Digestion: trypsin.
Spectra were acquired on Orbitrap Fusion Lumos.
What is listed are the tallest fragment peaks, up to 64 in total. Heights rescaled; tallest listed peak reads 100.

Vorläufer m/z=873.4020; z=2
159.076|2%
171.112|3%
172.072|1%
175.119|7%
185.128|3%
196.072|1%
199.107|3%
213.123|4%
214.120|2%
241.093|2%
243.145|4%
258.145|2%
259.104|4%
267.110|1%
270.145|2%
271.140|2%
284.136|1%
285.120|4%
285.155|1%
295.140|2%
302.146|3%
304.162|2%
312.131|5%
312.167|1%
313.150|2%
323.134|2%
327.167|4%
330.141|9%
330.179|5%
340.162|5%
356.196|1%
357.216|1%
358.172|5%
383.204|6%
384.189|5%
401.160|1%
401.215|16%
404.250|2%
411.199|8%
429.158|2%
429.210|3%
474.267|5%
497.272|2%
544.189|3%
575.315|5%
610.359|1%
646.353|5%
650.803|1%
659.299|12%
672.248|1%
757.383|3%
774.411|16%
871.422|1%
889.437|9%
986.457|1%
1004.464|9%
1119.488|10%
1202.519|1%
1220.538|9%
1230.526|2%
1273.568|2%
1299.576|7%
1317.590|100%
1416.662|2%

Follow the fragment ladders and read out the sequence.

The precursor ion (m/z 873.4020, charge 2+) has a neutral mass of 1744.789 Da.

y series, read from the C-terminus, starting from water plus a proton (19.018):
y1 175.119: +156.101 = R
y2 304.162: +129.043 = E
y4 474.267: +170.105 = a gap, perhaps A + V, or G + L/I
y5 575.315: +101.048 = T
y6 646.353: +71.038 = A
y7 774.411: +128.058 = Q
y8 889.437: +115.026 = D
y9 1004.464: +115.027 = D
y10 1119.488: +115.024 = D
y11 1220.538: +101.050 = T
y12 1317.590: +97.052 = P
y13 1416.662: +99.072 = V
Delta mass, final y ion to intact peptide (MH+): 329.13 = a gap, left open

Series: b; read from: N-terminus; start: a proton (1.007):
b2 159.076: +158.069 = a gap, perhaps A + S, or G + T
b(n) 330.141: +171.065 = a gap, perhaps G + N
b(n) 429.210: +99.069 = V

That gives <gap 158.069><gap 171.065>VPTDDDQAT<gap 170.105>ER; these steps do not settle the rest.

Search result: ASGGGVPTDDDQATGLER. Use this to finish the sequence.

The gap of 158.069 is AS, calculated 158.069.
The gap of 171.065 is GGG, calculated 171.064.
The gap of 170.105 is GL, calculated 170.106.
Calculated mass 1744.786 Da; observed 1744.789 Da.

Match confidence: very strong
Peak assignments: 159.076 -> b2; 171.112 -> int GL; 172.072 -> int GGG; 175.119 -> y1; 199.107 -> int PT; 214.120 -> int GGV; 259.104 -> int SGGG; 271.140 -> int GGGV; 302.146 -> a5; 304.162 -> y2; 312.131 -> b5-H2O; 330.141 -> b5; 358.172 -> int QATG; 401.215 -> a6; 411.199 -> b6-H2O; 429.210 -> b6; 474.267 -> y4; 544.189 -> int PTDDD; 575.315 -> y5; 646.353 -> y6; 659.299 -> y12²⁺; 672.248 -> int PTDDDQ; 757.383 -> y7-NH3; 774.411 -> y7; 871.422 -> y8-H2O; 889.437 -> y8; 986.457 -> y9-H2O; 1004.464 -> y9; 1119.488 -> y10; 1202.519 -> y11-H2O; 1220.538 -> y11; 1299.576 -> y12-H2O; 1317.590 -> y12; 1416.662 -> y13